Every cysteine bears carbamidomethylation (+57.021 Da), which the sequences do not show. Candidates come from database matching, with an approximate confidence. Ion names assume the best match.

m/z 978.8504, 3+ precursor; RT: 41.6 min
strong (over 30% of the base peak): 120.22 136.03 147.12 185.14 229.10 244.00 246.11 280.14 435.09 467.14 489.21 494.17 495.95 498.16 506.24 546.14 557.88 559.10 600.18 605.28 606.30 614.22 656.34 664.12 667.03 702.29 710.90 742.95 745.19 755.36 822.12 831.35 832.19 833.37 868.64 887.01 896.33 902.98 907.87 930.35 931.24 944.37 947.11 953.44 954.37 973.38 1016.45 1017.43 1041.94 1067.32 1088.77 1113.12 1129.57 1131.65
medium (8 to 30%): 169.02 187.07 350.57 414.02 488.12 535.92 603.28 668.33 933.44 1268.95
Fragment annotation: 136.03: Y immonium | 1129.57: y_12 or b_10 | 506.24: y_6 | 435.09: y_5 | 831.35: y_9 | 944.37: y_10 | 605.28: y_7 | 185.14: a_2 | 147.12: y_1 | 187.07: y_2-NH3 | 488.12: y_6-H2O
Suggested sequence: VLPLYDELEGVVYADEGQLIIVASGSGK (90%)
Mods: none
Calculated mass: 2933.5274 Da
Mass error: +0.7 ppm
Share of listed intensity explained: 22%
Protein match: LD47550p (Dmel\CG1671, Q7JQT9)
Position in protein: 249-276
Species: Drosophila melanogaster
Order taken from the database: V1-Q18, S24-G27

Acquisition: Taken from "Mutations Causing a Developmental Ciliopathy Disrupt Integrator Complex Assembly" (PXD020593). The study covers Drosophila melanogaster and Homo sapiens. Conditions of this sample: strain: S2. For digestion, trypsin was used. Spectra from Orbitrap Fusion. Low-resolution MS/MS; allow 0.5 m/z on fragment masses.